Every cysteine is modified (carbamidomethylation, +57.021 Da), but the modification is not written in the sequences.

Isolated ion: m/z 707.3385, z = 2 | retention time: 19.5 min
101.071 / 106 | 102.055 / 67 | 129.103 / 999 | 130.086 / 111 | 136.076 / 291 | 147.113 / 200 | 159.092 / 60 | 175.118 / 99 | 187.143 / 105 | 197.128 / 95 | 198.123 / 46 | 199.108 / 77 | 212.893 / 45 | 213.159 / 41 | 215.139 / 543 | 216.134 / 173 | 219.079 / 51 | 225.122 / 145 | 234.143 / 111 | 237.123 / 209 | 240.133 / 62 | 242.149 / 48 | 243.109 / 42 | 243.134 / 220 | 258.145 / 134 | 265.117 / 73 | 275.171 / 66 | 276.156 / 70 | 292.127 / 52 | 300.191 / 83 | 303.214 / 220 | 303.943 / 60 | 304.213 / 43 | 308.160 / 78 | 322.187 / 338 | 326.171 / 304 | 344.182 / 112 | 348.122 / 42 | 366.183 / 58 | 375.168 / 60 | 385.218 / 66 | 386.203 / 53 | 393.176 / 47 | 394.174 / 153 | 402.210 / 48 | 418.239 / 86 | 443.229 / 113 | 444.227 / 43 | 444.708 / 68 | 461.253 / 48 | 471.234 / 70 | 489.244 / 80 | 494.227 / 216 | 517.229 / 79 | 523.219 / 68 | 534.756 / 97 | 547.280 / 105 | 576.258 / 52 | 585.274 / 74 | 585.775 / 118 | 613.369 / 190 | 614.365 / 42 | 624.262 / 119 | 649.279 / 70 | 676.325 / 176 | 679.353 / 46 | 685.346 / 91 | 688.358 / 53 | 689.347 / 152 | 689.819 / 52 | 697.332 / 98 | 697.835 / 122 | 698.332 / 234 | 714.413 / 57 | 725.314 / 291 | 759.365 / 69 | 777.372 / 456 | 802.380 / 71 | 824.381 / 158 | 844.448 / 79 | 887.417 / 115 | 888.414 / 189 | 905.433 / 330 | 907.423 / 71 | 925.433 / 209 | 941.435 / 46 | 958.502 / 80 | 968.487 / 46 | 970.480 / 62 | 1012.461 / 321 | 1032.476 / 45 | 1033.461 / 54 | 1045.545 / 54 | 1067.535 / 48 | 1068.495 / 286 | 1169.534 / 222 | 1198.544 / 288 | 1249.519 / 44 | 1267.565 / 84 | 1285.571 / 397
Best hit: KSWSTVTTECSK
Probability correct: 99%
Chemical formula: C59H96N16O22S | Monoisotopic mass: 1412.6606 Da | Share of listed intensity explained: 35% | Backbone bonds with an ion: 11 of 11 | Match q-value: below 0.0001 | Source protein: Titin (Ttn, A2ASS6) | Position in protein: 21620-21631 | Order not shown by the fragments: none
Peak labels:
102.055 immonium E
129.103 y1-H2O
130.086 y1-NH3
147.113 y1
159.092 immonium W
198.123 b2-H2O
199.108 b2-NH3
216.134 b2
234.143 y2
375.168 internal-WST
394.174 y3
402.210 b3
461.253 a4
471.234 b4-H2O
489.244 b4
523.219 y4
624.262 y5
698.332 precursor-H2O++
725.314 y6
824.381 y7
907.423 y8-H2O
925.433 y8
1012.461 y9
1198.544 y10
1267.565 b11
1285.571 y11
Apparently also in the isolation window: ELTYQTEEDRK (2+, m/z 706.34): b2 243.134, y2 303.214, b3 344.182, y3 418.239, y4 547.280, y5 676.325, y6 777.372, y7 905.433, y8 1068.495

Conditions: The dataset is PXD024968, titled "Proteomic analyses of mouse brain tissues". In terms of species, the sample is from Mus musculus. For digestion, trypsin was used. Note that the data were acquired on Q Exactive HF with HCD fragmentation.